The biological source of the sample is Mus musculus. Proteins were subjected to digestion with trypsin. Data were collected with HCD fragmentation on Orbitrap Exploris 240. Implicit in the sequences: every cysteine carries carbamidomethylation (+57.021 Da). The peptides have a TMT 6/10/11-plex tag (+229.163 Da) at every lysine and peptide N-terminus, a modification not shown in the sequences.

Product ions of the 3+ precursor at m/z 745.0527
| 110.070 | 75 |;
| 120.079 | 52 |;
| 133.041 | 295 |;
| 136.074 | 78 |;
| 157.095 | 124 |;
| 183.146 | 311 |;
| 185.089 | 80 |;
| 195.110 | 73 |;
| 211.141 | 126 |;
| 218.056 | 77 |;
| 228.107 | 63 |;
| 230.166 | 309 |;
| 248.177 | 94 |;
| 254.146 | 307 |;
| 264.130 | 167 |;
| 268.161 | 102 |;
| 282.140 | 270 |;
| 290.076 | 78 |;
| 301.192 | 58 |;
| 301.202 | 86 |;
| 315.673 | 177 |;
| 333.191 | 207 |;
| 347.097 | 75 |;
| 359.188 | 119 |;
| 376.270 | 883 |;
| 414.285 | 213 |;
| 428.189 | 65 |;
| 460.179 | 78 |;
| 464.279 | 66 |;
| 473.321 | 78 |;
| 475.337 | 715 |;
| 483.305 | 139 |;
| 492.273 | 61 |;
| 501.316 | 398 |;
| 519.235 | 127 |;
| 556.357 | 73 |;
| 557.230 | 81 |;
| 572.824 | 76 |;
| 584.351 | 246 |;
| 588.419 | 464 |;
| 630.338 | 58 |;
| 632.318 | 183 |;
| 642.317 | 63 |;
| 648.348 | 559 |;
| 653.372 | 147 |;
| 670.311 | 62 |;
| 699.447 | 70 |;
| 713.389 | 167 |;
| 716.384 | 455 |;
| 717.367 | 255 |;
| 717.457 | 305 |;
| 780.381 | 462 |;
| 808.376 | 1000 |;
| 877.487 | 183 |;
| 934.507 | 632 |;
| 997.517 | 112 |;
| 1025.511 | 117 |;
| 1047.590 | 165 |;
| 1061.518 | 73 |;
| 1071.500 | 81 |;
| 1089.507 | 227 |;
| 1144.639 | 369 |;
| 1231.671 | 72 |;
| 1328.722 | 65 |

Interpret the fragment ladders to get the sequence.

Precursor at m/z 745.0527 and 3+, hence neutral mass 2232.136 Da.

y ions in order from the C-terminus, measured from water plus a proton (19.018):
y1 376.270: +357.252 = K(+229.16)
y2 475.337: +99.067 = V
y3 588.419: +113.082 = L/I
y4 717.457: +129.038 = E
y5 877.487: +160.030 = C(+57.02)
y6 934.507: +57.020 = G
y7 1047.590: +113.083 = L/I
y8 1144.639: +97.049 = P
y9 1231.671: +87.032 = S
y10 1328.722: +97.051 = P
The gap from the last y ion to the whole peptide (MH+) is 904.42, which corresponds to unidentified residues

b series | from N-terminus | start H+ (1.007):
b1 301.202: +300.195 = A with the terminal +229.16
b2 414.285: +113.083 = L/I
b3 501.316: +87.031 = S
b4 648.348: +147.032 = M(+15.99)
b5 808.376: +160.028 = C(+57.02)
b(n) 1089.507: +281.131 = unidentified residues

From b 808.376, y 1328.722 and the neutral mass: 97.05 = P

The match is ALSM[Oxidation]CPPSPLGCELVK (calculated mass 2232.172 Da). The steps do not tell L from I, so the letters chosen there are not shown by the ladders.

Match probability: 99%
Peaks accounted for: b5 (808.376); y1 (376.270); y2 (475.337); y6 (934.507); b4 (648.348); y3 (588.419); a5 (780.381); b3 (501.316); y8 (1144.639); int PL-CO (183.146); intact tag (230.166); y4 (717.457); C(cam) immonium (133.041); int PPS (282.140); b4-CH4SO (584.351); b8 (1089.507); b2 (414.285); y5 (877.487); y11^2+ (713.389); int PPS-H2O (264.130); y7 (1047.590); b3-H2O (483.305); int PL (211.141); int PS-CO (157.095); b8-CH4SO (1025.511); int PLG (268.161); b1 (301.202); int PLGCE (557.230); b8-H2O (1071.500); int PS (185.089); a3 (473.321); int LGCE (460.179); int CE (290.076); int GC (218.056); y8^2+ (572.824); int GCE (347.097); a8 (1061.518); int PP (195.110); y9 (1231.671); y4-H2O (699.447); int PLGC (428.189); y10 (1328.722); int PLGCEL (670.311); int PPSPL (492.273); b4-H2O (630.338)